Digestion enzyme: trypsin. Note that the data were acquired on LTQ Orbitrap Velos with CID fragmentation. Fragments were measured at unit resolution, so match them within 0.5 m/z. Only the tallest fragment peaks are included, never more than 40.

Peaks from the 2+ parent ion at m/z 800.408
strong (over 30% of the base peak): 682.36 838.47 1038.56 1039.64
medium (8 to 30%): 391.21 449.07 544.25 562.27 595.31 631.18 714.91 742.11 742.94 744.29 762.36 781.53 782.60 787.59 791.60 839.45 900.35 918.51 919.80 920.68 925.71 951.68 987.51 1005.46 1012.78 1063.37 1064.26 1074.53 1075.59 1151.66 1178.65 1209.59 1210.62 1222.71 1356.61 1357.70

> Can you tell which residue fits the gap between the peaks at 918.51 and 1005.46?
For a gap of 86.95, the match is serine (S), with residue mass 87.03.

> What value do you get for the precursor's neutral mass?
Neutral mass: 1598.801 Da; formula: (m/z − 1.00728) × 2.

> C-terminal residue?
Lysine, written K.

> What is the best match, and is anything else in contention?
M(ox)TEAISLGVSGFFPK
ID confidence: 99%
Lower-ranked matches: none close

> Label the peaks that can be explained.
391.21	y3
449.07	b4
544.25	b5-H2O
562.27	b5
595.31	y5
631.18	b6-H2O
682.36	y6
744.29	b7-H2O
762.36	b7
781.53	y7
791.60	parent-H2O²⁺
838.47	y8
839.45	y8 M+1
918.51	b9
951.68	y9
987.51	b10-H2O
1005.46	b10
1038.56	y10
1039.64	y10 M+1
1151.66	y11
1209.59	b12
1210.62	b12 M+1
1222.71	y12
1356.61	b13
1357.70	b13 M+1

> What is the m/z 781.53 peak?
Peak m/z 781.53 -> y7: the last 7 residues (VSGFFPK), charge 1+.

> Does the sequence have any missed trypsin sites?
Missed sites: 0.

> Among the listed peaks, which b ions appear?
b4, b5, b7, b9, b10, b12 and b13.

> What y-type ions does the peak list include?
y3, y5, y6, y7, y8, y9, y10, y11 and y12.